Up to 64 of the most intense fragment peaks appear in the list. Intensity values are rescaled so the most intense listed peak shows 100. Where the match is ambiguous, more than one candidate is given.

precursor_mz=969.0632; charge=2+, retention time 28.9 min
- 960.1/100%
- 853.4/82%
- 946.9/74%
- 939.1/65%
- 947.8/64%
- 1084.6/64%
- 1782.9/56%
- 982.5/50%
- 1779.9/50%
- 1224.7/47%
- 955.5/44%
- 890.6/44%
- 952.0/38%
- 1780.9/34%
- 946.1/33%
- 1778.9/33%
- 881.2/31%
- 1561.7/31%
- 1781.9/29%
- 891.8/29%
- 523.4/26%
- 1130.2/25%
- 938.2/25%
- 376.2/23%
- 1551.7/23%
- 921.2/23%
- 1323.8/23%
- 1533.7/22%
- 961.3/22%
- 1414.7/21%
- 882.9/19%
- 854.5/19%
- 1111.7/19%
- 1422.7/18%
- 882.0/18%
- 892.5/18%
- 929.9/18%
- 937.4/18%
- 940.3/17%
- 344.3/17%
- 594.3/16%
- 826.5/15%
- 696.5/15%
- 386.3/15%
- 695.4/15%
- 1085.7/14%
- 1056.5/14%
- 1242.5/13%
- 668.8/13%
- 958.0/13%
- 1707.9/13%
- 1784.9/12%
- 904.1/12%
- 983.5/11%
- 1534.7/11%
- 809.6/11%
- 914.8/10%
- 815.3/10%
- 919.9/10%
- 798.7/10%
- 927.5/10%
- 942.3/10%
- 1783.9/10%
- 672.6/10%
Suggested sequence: [+229.1629]-REVVLEEGTTAFK[+229.1629] (confidence 99%)
Monoisotopic mass: 1936.1035 Da
Mass error: +4.3 ppm
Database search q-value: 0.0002
Protein: Platelet glycoprotein 4 (Cd36, Q08857)
Location: 40-52
Species: Mus musculus
Neutral mass: 1936.112 Da
Annotation: y1 376.2, b1 386.3, y2 523.4, y3 594.3, b10^2 672.6, y4 or b4-H2O 695.4, b4-NH3 696.5, b5-NH3 809.6, b5 826.5, y6 853.4, y6 13C 854.5, a6 927.5, b6-H2O 937.4, b6 955.5, prec-H2O^2 960.1, y7 982.5, y7 13C 983.5, b7 1084.6, b7 13C 1085.7, y8 1111.7, y9 1224.7, b9 1242.5, y10 1323.8, b11 1414.7, y11 1422.7, y12-H2O or a12 1533.7, y12 1551.7, b12 1561.7

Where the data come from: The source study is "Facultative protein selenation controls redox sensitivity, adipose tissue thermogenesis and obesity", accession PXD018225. The sample derives from Mus musculus. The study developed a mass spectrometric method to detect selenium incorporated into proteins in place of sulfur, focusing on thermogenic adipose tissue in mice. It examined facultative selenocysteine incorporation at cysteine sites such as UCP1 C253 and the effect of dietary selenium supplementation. The proteins had been digested by trypsin. These are CID spectra acquired on LTQ Orbitrap Velos. MS2 resolution: low (0.5 m/z tolerance).